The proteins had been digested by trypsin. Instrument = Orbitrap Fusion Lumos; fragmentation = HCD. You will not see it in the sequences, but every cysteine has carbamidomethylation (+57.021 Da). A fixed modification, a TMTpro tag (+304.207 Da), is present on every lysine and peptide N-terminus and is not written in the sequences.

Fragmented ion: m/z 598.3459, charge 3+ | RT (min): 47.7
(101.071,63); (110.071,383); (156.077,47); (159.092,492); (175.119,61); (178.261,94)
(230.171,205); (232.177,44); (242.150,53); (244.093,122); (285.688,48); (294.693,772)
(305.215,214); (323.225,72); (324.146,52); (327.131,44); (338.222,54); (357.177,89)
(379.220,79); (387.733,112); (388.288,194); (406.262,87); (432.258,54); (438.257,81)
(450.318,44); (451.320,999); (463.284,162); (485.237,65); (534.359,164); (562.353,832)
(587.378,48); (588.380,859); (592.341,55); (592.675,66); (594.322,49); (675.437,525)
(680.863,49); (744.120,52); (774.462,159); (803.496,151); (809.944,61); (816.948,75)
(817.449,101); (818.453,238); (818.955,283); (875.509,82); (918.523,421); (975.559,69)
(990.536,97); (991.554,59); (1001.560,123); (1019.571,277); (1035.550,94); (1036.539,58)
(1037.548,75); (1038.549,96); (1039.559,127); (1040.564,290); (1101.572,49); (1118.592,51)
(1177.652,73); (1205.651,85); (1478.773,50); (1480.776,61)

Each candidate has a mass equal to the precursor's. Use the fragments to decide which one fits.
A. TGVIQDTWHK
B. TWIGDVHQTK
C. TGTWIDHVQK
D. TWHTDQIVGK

The answer is A, TGVIQDTWHK. b and y ions with a match: 17 for A, 3 for B, 3 for C and 3 for D.

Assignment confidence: 99%
Assigned peaks:
* 101.071 = immonium Q
* 110.071 = immonium H
* 159.092 = immonium W
* 242.150 = int. IQ
* 244.093 = int. QD
* 294.693 = y2++
* 305.215 = tag ion
* 324.146 = int. WH
* 357.177 = int. IQD
* 379.220 = y3-NH3++
* 387.733 = y3++
* 406.262 = b1
* 438.257 = y4++
* 451.320 = y1
* 463.284 = b2
* 534.359 = a3
* 562.353 = b3
* 588.380 = y2
* 592.341 = prec-H2O+++
* 592.675 = prec-NH3+++
* 675.437 = b4
* 774.462 = y3
* 803.496 = b5
* 875.509 = y4
* 918.523 = b6
* 990.536 = y5
* 1001.560 = b7-H2O
* 1019.571 = b7
* 1101.572 = y6-NH3
* 1118.592 = y6
* 1177.652 = a8
* 1205.651 = b8